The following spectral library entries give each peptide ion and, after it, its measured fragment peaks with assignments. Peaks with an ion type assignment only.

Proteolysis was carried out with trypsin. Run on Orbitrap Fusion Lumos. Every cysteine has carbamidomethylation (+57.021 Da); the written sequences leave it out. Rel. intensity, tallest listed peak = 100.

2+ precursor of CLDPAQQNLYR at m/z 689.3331
  (133.043, 8%) (a1)
  (141.102, 1%) (internal-PA-CO)
  (169.097, 2%) (internal-PA)
  (175.119, 4%) (y1)
  (246.127, 43%) (a2)
  (274.121, 11%) (b2)
  (297.156, 3%) (internal-PAQ)
  (338.180, 4%) (y2)
  (371.135, 3%) (b3-H2O)
  (389.148, 19%) (b3)
  (397.208, 2%) (internal-LDPA)
  (425.214, 1%) (internal-PAQQ)
  (451.265, 2%) (y3)
  (565.309, 5%) (y4)
  (676.340, 1%) (y5-NH3)
  (693.367, 10%) (y5)
  (804.399, 3%) (y6-NH3)
  (821.425, 12%) (y6)
  (892.463, 10%) (y7)
  (972.487, 7%) (y8-NH3)
  (989.514, 100%) (y8)
  (1087.515, 1%) (y9-NH3)
  (1104.540, 28%) (y9)
  (1217.617, 1%) (y10)
Probability: 99%

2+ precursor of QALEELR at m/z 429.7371
  (101.071, 7%) (a1)
  (102.055, 7%) (imm E)
  (158.092, 11%) (y1-NH3)
  (172.108, 16%) (a2)
  (175.119, 42%) (y1)
  (182.092, 38%) (b2-H2O)
  (183.076, 8%) (b2-NH3)
  (200.103, 7%) (b2)
  (215.139, 10%) (internal-LE-CO)
  (243.133, 12%) (internal-LE)
  (259.092, 6%) (internal-EE)
  (271.176, 12%) (y2-NH3)
  (288.202, 74%) (y2)
  (295.176, 8%) (b3-H2O)
  (296.159, 7%) (b3-NH3)
  (372.176, 7%) (internal-LEE)
  (399.234, 8%) (y3-H2O)
  (400.218, 3%) (y3-NH3)
  (417.245, 56%) (y3)
  (424.218, 8%) (b4-H2O)
  (528.276, 35%) (y4-H2O)
  (546.287, 100%) (y4)
  (553.261, 15%) (b5-H2O)
  (642.345, 3%) (y5-NH3)
  (659.371, 95%) (y5)
  (730.408, 27%) (y6)
Probability: 99%

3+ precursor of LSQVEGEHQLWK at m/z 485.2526
  (101.071, 17%) (imm Q)
  (110.071, 13%) (imm H)
  (129.102, 21%) (y1-H2O)
  (130.086, 23%) (y1-NH3)
  (147.112, 35%) (y1)
  (159.091, 27%) (imm W)
  (173.128, 47%) (a2)
  (183.113, 32%) (b2-H2O)
  (201.123, 37%) (b2)
  (216.097, 91%) (internal-SQ)
  (315.164, 20%) (internal-SQV)
  (333.192, 42%) (y2)
  (446.274, 17%) (y3)
  (513.750, 14%) (y8²⁺)
  (563.293, 28%) (y9²⁺)
  (574.337, 19%) (y4)
  (711.392, 31%) (y5)
  (880.403, 17%) (b8)
  (897.456, 100%) (y7)
  (1008.483, 79%) (b9)
  (1026.497, 84%) (y8)
  (1125.567, 53%) (y9)
  (1235.614, 19%) (y10-H2O)
  (1236.603, 95%) (y10-NH3)
  (1340.654, 29%) (y11)
Probability: 99%